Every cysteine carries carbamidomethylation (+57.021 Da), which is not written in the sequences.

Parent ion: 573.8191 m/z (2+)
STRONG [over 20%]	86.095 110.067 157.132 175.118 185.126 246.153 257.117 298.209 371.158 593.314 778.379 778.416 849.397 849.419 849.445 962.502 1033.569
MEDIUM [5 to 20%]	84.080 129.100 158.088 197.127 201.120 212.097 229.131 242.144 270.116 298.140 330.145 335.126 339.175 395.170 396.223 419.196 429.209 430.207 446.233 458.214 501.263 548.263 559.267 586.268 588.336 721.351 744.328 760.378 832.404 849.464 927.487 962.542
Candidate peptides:
- LALAGQFAEAR (99%)
PTMs: none
Theoretical neutral mass: 1145.6193 Da
Share of listed intensity explained: 52%
Bond coverage: 8 of 10
Neutral mass: 1145.624 Da
Stretches of unproven order: L1-A2, A8-E9
Annotated peaks: 86.095 immonium L/I | 157.132 a2 | 175.118 y1 | 185.126 b2 | 229.131 y2-17 | 246.153 y2 | 298.209 b3 | 429.209 y4-17 | 446.233 y4 | 593.314 y5 | 721.351 y6 | 760.378 y7-18 | 778.379 y7 | 832.404 y8-17 | 849.419 y8 | 962.502 y9

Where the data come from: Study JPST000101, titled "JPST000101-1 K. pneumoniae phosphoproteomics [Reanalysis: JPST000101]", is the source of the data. Taxonomy: Klebsiella pneumoniae. Conditions of this sample: extract: phosphopeptide enrichment. The enzyme used for digestion was trypsin. MS/MS acquired on TripleTOF 5600.